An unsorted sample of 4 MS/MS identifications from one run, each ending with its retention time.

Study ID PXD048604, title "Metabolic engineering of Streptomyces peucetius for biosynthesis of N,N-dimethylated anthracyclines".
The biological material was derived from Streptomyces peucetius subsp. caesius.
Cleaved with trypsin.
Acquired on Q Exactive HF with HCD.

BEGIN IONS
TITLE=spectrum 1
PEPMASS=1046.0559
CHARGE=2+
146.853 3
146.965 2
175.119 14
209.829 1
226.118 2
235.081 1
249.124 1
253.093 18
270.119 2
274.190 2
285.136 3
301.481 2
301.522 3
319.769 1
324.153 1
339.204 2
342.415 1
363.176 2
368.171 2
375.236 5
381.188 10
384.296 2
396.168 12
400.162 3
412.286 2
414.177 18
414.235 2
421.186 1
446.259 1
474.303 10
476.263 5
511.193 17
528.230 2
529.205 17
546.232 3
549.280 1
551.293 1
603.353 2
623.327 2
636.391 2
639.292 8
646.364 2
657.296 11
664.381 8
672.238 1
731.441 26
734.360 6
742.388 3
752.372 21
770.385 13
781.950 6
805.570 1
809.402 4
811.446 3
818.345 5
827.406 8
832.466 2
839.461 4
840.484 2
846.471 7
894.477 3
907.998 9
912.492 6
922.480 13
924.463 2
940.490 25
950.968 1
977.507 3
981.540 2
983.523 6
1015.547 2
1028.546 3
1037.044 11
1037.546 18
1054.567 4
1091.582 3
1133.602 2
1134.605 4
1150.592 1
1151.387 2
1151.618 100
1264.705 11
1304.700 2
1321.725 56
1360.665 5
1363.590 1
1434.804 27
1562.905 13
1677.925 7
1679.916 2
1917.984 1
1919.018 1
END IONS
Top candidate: EFHDKLGLPAHDKEVTVR
Posterior probability: 0.99
Annotation: 175.12 y1, 249.12 a2, 253.09 int HD, 274.19 y2, 285.14 int FH, 339.20 int GLPA, 375.24 y3, 381.19 int HDK, 396.17 b3-H2O, 400.16 int FHD, 414.18 b3, 414.24 int DKLG, 421.19 int PAHD, 474.30 y4, 511.19 b4-H2O, 529.21 b4, 549.28 int PAHDK, 603.35 y5, 623.33 b11(2+), 639.29 b5-H2O, 657.30 b5, 731.44 y6, 742.39 a6, 752.37 b6-H2O, 770.39 b6, 781.95 y14(2+), 809.40 b14(2+), 827.41 b7, 839.46 y15(2+), 846.47 y7, 908.00 y16(2+), 912.49 a8, 922.48 b8-H2O, 940.49 b8, 981.54 y17(2+), 983.52 y8, 1037.04 prec-H2O(2+), 1037.55 b9, 1054.57 y9, 1133.60 y10-H2O, 1151.62 y10, 1264.71 y11, 1304.70 y12-NH3, 1321.73 y12, 1360.67 b12, 1434.80 y13, 1562.91 y14, 1677.93 y15
Eluted at 29.9 min

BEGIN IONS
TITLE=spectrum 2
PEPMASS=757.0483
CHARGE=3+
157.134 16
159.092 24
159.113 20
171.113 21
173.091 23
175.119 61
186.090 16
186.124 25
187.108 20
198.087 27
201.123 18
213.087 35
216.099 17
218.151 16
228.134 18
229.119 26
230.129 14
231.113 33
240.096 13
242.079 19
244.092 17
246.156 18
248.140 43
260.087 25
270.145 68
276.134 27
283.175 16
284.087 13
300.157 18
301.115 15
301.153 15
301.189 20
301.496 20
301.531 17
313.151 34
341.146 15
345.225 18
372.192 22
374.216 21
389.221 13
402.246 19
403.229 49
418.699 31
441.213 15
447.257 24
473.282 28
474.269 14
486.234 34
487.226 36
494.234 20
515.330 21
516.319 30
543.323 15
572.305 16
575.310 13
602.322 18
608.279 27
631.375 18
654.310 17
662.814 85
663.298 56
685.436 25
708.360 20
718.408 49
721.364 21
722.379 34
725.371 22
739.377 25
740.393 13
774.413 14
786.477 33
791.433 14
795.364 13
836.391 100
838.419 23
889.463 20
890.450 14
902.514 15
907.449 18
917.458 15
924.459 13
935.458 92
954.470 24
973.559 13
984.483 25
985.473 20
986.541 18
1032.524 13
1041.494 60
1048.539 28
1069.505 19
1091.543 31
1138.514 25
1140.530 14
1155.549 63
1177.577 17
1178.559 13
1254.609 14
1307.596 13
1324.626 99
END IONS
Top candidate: QFLDIGTGLPSADNTHEVAQR
Posterior probability: 0.99
Annotation: 175.12 y1, 198.09 int GTG-H2O, 216.10 int GTG, 248.14 a2, 276.13 b2, 300.16 int EVA, 301.12 int ADN, 372.19 b3-NH3, 374.22 y3, 389.22 b3, 473.28 y4, 486.23 b4-H2O, 487.23 b4-NH3, 602.32 y5, 654.31 y12-NH3(2+), 662.81 y12(2+), 721.36 y6-H2O, 739.38 y6, 954.47 y8, 1069.51 y9, 1140.53 y10, 1307.60 y12-NH3, 1324.63 y12
Eluted at 48.2 min

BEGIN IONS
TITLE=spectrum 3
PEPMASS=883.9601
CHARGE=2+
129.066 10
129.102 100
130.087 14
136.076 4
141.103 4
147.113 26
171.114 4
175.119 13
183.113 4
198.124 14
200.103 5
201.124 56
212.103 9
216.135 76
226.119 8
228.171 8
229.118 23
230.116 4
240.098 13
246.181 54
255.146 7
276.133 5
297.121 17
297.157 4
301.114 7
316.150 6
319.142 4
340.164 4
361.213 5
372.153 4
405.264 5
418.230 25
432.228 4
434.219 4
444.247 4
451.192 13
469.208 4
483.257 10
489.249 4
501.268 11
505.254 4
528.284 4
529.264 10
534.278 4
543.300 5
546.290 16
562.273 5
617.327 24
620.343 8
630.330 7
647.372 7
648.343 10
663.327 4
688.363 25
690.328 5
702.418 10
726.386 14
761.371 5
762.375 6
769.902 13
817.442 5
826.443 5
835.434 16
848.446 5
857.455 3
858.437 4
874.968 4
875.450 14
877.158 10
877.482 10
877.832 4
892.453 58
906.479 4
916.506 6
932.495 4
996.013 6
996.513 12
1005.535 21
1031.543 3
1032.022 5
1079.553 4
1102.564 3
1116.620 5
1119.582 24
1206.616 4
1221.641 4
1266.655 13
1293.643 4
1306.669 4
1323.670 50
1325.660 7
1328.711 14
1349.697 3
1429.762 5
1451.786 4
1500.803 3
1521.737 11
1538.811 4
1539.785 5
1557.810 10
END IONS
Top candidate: DISKGFNLGFAAQGDVK
Posterior probability: 0.99
Annotation: 129.10 y1-H2O, 130.09 y1-NH3, 147.11 y1, 171.11 int LG, 198.12 int SK-H2O, 200.10 int AQ, 201.12 a2, 216.14 int SK, 228.17 y2-H2O, 229.12 b2, 246.18 y2, 276.13 int GFA, 301.11 int QGD, 316.15 b3, 319.14 int GFN, 361.21 y3, 372.15 int AQGD, 418.23 y4, 432.23 int GFNL, 444.25 b4, 483.26 b5-H2O, 501.27 b5, 528.28 y5-H2O, 529.26 y5-NH3, 546.29 y5, 617.33 y6, 620.34 a6, 630.33 b6-H2O, 648.34 b6, 688.36 y7, 726.39 y14(2+), 761.37 b15(2+), 762.38 b7, 769.90 y15(2+), 817.44 y16-H2O(2+), 826.44 y16(2+), 835.43 y8, 857.46 b8-H2O, 858.44 b8-NH3, 892.45 y9, 932.50 b9, 1005.54 y10, 1079.55 b10, 1102.56 y11-NH3, 1119.58 y11, 1266.66 y12, 1323.67 y13, 1349.70 b13, 1521.74 b15, 1538.81 y15
Eluted at 48.7 min

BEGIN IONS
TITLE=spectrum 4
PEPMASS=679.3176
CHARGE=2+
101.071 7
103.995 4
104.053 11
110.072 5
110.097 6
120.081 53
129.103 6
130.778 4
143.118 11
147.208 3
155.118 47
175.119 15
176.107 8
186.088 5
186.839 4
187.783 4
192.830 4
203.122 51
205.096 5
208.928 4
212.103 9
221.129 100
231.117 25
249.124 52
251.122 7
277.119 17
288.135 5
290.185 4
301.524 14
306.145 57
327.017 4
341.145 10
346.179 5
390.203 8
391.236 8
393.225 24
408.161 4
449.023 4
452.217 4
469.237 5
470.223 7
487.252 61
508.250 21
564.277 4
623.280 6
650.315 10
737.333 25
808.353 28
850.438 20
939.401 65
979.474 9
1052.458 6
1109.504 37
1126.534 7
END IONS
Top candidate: TFGIMANDDAFR
Posterior probability: 0.99
Annotation: 104.05 imm M, 120.08 imm F, 175.12 y1, 186.09 int AN, 205.10 int FG, 221.13 a2, 249.12 b2, 288.14 b3-H2O, 306.15 b3, 393.23 y3, 508.25 y4, 623.28 y5, 808.35 y7, 939.40 y8, 1109.50 y10
Eluted at 49.3 min